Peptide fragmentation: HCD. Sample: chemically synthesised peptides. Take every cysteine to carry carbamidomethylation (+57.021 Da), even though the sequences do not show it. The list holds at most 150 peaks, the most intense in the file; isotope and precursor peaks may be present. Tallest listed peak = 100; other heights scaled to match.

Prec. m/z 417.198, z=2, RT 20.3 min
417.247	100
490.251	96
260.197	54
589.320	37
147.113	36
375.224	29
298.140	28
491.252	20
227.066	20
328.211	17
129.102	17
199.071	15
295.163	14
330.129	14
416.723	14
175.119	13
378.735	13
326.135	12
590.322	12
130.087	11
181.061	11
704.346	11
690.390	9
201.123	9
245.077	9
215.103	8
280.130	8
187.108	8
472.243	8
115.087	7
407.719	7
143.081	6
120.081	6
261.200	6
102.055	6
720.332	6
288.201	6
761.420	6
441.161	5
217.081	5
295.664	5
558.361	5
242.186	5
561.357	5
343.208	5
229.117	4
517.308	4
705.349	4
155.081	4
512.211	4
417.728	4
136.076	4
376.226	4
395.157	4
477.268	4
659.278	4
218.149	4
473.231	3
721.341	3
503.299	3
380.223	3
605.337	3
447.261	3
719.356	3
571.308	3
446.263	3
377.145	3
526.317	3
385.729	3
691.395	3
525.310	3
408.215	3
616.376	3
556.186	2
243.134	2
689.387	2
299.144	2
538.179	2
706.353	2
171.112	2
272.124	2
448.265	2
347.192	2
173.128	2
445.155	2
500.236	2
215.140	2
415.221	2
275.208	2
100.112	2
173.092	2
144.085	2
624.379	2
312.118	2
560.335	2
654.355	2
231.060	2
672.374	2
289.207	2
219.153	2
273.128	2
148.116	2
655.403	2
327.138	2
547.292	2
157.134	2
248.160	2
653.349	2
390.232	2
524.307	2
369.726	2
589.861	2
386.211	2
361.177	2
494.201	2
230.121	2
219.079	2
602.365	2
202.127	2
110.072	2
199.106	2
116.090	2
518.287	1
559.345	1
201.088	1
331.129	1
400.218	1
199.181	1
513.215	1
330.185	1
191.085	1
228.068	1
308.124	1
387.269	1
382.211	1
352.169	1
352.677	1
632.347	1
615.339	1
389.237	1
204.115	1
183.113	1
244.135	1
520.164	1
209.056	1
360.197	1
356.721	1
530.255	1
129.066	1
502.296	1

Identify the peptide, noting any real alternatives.
EDVDDIK (confidence 0.99)

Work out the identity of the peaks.
y1 +K at 147.113 | y2 +I at 260.197 | y3 +D at 375.224 | y4 +D at 490.251 | y5 +V at 589.320 | y5 2+ at 295.163 | y6 +D at 704.346 | y6 2+ at 352.677 | b2 +ED at 245.077 | y1-H2O at 129.102 | y1-NH3 at 130.087 | y2-H2O at 242.186 | y4-H2O at 472.243 | y5-H2O at 571.308 | b2-H2O at 227.066 | b3-H2O at 326.135 | b4-H2O at 441.161 | b5-H2O at 556.186 | a1 at 102.055 | a2 at 217.081 | int DV-CO at 187.108 | int DI-CO at 201.123 | int DV at 215.103 | int DI at 229.117 | int DD at 231.060 | int DVD at 330.129 | int DVDD at 445.155 | y1 isotope at 148.116 | int DI-CO isotope at 202.127 | b2-H2O isotope at 228.068 | int DI isotope at 230.121 | y2 isotope at 261.200 | y5 2+ isotope at 295.664 | b3-H2O isotope at 327.138 | y3 isotope at 376.226 | y4 isotope at 491.252 | y5 isotope at 590.322 | y6 isotope at 705.349 | y6 2nd isotope at 706.353

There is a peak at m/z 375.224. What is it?
m/z 375.224 represents y3, namely the last 3 residues (DIK), charge 1+.

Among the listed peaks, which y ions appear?
y1, y2, y3, y4, y5 and y6.